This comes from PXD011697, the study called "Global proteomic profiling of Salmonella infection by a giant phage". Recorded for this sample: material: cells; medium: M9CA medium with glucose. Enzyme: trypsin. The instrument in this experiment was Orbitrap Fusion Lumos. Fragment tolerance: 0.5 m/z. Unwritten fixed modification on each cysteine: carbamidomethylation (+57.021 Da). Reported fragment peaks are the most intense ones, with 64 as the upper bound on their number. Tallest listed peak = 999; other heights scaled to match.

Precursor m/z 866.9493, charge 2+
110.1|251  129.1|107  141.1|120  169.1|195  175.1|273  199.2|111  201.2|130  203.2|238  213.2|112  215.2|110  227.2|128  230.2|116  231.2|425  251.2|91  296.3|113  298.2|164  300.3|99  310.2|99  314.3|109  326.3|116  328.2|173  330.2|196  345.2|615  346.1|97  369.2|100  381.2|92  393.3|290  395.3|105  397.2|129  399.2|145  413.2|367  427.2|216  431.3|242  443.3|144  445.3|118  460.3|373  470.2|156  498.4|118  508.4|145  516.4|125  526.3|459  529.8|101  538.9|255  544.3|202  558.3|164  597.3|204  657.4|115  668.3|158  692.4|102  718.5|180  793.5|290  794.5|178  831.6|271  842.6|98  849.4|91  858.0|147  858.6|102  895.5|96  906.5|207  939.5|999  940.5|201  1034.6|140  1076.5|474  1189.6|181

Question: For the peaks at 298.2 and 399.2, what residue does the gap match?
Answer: For a gap of 101.0, the match is threonine (T), with residue mass 101.0.

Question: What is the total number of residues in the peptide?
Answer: A total of 16 residues.

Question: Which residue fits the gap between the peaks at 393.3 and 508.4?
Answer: The two peaks differ by 115.1; this matches aspartate (D), residue mass 115.0.

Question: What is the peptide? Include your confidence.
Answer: APETANDKLTALDAFR (confidence 99%)

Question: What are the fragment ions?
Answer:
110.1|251 [n/a]  129.1|107 [n/a]  141.1|120 [a2]  169.1|195 [b2]  175.1|273 [y1]  199.2|111 [n/a]  201.2|130 [n/a]  203.2|238 [n/a]  213.2|112 [n/a]  215.2|110 [n/a]  227.2|128 [n/a]  230.2|116 [n/a]  231.2|425 [n/a]  251.2|91 [n/a]  296.3|113 [n/a]  298.2|164 [b3]  300.3|99 [n/a]  310.2|99 [n/a]  314.3|109 [n/a]  326.3|116 [n/a]  328.2|173 [n/a]  330.2|196 [n/a]  345.2|615 [n/a]  346.1|97 [n/a]  369.2|100 [n/a]  381.2|92 [b4-H2O]  393.3|290 [y3]  395.3|105 [n/a]  397.2|129 [n/a]  399.2|145 [b4]  413.2|367 [n/a]  427.2|216 [n/a]  431.3|242 [n/a]  443.3|144 [n/a]  445.3|118 [n/a]  460.3|373 [n/a]  470.2|156 [b5]  498.4|118 [n/a]  508.4|145 [y4]  516.4|125 [n/a]  526.3|459 [n/a]  529.8|101 [n/a]  538.9|255 [n/a]  544.3|202 [n/a]  558.3|164 [n/a]  597.3|204 [n/a]  657.4|115 [n/a]  668.3|158 [n/a]  692.4|102 [y6]  718.5|180 [y13 2+]  793.5|290 [y7]  794.5|178 [y7 13C]  831.6|271 [y15 2+]  842.6|98 [n/a]  849.4|91 [n/a]  858.0|147 [p-H2O 2+]  858.6|102 [n/a]  895.5|96 [n/a]  906.5|207 [y8]  939.5|999 [n/a]  940.5|201 [n/a]  1034.6|140 [y9]  1076.5|474 [n/a]  1189.6|181 [n/a]

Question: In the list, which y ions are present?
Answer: y1, y3, y4, y6, y7, y8, y9, y13 and y15.

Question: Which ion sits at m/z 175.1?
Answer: The ion observed at m/z 175.1 is y1. It represents the last residue (R), charge 1+.

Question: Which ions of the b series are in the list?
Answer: b2, b3, b4 and b5.

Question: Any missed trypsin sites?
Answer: 1, namely after K8.